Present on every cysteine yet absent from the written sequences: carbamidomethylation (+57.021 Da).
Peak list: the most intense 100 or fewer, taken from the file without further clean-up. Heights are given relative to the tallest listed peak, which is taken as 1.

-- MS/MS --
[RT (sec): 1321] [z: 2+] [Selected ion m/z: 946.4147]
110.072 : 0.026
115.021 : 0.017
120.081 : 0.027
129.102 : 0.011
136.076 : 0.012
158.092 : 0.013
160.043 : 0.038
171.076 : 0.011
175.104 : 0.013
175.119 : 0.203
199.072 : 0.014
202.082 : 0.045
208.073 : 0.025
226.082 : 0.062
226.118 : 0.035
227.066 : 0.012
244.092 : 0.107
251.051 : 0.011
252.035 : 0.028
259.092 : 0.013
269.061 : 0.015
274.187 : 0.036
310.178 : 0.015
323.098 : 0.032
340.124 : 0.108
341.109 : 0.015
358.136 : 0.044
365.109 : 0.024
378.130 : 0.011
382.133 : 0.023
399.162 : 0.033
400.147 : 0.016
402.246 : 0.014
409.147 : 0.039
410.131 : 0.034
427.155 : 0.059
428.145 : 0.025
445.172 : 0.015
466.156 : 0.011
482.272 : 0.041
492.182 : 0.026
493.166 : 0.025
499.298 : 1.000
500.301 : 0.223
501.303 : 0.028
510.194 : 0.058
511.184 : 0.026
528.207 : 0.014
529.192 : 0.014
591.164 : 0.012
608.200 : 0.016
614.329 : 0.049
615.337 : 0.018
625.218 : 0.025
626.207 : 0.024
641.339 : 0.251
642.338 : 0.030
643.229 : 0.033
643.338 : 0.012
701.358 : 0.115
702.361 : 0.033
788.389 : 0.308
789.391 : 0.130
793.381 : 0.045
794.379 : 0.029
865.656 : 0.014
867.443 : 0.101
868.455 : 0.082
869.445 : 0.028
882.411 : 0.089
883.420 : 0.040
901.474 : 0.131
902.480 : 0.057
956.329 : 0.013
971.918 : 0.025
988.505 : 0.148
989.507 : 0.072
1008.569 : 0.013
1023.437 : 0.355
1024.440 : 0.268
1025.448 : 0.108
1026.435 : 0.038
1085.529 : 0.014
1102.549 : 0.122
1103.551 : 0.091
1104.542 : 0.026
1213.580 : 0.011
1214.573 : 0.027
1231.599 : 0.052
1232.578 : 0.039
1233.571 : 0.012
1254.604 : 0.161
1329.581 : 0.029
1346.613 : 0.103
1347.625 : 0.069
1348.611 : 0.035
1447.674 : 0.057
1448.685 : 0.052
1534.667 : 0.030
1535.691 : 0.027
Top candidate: ENNSTDENSLSSDPQVR (0.99)
Mods: none; Formula: C73H118N24O35; Precursor mass error: -2.3 ppm; Share of listed intensity explained: 60%; Backbone bonds with an ion: 15 of 16; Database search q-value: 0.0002; Observed mass: 1890.815 Da; Residues the ladder does not order: E1-N2
Peak identities: 499.298: y4 | 788.389: y7 | 500.301: y4 13C | 175.119: y1 | 988.505: y9 | 901.474: y8 | 789.391: y7 13C | 1102.549: y10 | 701.358: y6 | 340.124: b3-18 | 244.092: b2 | 1346.613: y12 | 1103.551: y10 13C | 989.507: y9 13C | 1347.625: y12 13C | 226.082: b2-18 | 427.155: b4-18 | 902.480: y8 13C | 1447.674: y13 | 1448.685: y13 13C | 1231.599: y11 | 614.329: y5 | 202.082: int NS | 358.136: b3 | 482.272: y4-17 | 274.187: y2 | 226.118: int PQ | 702.361: y6 13C | 643.229: b6-18 | 1329.581: y12-17 | 501.303: y4 13C2 | 1214.573: y11-17 | 428.145: b4-17 | 615.337: y5 13C | 445.172: b4 | 341.109: b3-17 | 1085.529: y10-17 | 528.207: b5-18 | 529.192: b5-17 | 402.246: y3 | 158.092: y1-17 | 227.066: b2-17 | 1213.580: y11-18

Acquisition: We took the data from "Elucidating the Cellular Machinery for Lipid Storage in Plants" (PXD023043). Derived from Nicotiana benthamiana. Leaf lysate GFP-Trap affinity capture, SDS elution, stacking-gel concentration, reduction/alkylation, in-gel trypsin digestion; nanoLC (EASY-nLC 1000, PepMap C18) MS/MS on Q Exactive. Conditions of this sample: material: leaf GFP affinity capture eluate; extract: GFP-Trap pull-down, in-gel trypsin digest. Proteins were digested with trypsin. The experiment used Q Exactive as its mass spectrometer.